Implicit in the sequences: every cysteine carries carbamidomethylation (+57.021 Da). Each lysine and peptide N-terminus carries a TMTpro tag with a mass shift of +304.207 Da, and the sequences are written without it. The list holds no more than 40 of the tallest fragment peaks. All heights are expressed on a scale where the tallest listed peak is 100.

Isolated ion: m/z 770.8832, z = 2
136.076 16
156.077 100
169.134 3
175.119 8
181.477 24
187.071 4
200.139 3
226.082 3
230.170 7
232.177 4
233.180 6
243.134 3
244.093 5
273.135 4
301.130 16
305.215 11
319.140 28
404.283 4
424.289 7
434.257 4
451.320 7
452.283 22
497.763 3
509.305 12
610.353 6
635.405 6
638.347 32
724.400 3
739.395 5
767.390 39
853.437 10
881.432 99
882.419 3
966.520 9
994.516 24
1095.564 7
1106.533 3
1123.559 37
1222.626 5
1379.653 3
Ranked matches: {"FGEENIEVYH": "99%"}
Matched intensity: 84% | Bond coverage: 9 of 9 | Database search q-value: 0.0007 | Precursor neutral mass: 1539.752 Da
Fragment annotation:
156.077,y1+
881.432,b5+
767.390,b4+
1123.559,b7+
638.347,b3+
319.140,y2+
994.516,b6+
452.283,b1+
136.076,immonium Y
301.130,y2-H2O+
509.305,b2+
305.215,cleaved tag
853.437,a5+
966.520,a6+
424.289,a1+
1095.564,a7+
610.353,a3+
739.395,a4+
244.093,internal EN
1222.626,b8+
187.071,internal GE
1106.533,b7-NH3+
243.134,internal IE
226.082,internal EN-H2O

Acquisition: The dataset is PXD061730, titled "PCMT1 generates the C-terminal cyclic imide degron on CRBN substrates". Organisms in this study: Homo sapiens and Mus musculus. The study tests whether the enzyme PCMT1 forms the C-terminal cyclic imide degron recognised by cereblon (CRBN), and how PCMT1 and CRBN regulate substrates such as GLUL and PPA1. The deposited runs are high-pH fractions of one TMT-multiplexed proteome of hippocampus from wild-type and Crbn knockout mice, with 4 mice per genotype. Experimental condition: run type: fraction series; material: hippocampus; tmt channels: wild type and Crbn knockout mice (4 each); fraction: 14. Digestion was done with trypsin. The fragmentation method was HCD, and the measurements were made on Orbitrap Eclipse.